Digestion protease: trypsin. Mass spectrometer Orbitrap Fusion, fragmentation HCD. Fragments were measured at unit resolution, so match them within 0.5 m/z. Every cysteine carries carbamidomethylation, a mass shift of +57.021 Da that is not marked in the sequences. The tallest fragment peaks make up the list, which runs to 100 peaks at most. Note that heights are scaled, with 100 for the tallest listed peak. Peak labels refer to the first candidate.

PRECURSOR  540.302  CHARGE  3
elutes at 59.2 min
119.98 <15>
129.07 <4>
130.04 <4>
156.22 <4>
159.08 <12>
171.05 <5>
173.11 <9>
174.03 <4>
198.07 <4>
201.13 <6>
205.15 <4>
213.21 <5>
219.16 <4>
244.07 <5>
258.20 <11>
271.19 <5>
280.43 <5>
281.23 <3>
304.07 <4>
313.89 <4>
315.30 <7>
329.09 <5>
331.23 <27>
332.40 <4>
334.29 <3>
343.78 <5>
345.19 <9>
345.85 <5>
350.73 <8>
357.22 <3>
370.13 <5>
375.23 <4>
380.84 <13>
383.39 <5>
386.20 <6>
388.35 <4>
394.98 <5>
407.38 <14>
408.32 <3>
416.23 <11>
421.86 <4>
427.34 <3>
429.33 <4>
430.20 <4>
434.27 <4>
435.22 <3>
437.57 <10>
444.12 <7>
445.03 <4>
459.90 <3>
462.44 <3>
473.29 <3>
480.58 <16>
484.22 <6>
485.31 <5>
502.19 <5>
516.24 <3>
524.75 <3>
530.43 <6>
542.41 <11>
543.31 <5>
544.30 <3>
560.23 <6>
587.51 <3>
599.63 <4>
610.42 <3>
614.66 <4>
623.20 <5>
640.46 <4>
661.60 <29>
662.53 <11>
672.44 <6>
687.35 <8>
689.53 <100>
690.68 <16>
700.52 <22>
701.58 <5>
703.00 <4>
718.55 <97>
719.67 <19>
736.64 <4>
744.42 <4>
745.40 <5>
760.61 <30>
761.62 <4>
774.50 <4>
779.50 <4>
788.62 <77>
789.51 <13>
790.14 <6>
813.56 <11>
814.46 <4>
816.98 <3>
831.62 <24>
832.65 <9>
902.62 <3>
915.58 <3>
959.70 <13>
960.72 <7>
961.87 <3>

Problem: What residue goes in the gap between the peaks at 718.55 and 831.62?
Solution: The spacing of 113.07 matches leucine or isoleucine (L/I), whose residue mass is 113.08.

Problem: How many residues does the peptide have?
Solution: 15 amino acid residues.

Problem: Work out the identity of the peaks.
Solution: 331.23 is y3 or y6^2; 345.19 is b6^2; 407.38 is y8-H2O^2; 416.23 is y8^2; 542.41 is b5; 587.51 is b11^2; 661.60 is y6 or a6; 672.44 is b6-NH3; 689.53 is b6; 690.68 is b6 M+1; 700.52 is y7-H2O; 718.55 is y7; 719.67 is y7 M+1; 788.62 is b7; 789.51 is b7 M+1; 813.56 is y8-H2O; 814.46 is y8-H2O M+1; 831.62 is y8; 832.65 is y8 M+1

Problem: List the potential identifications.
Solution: NRLTGFVLGTNDLAK (secure, 99%)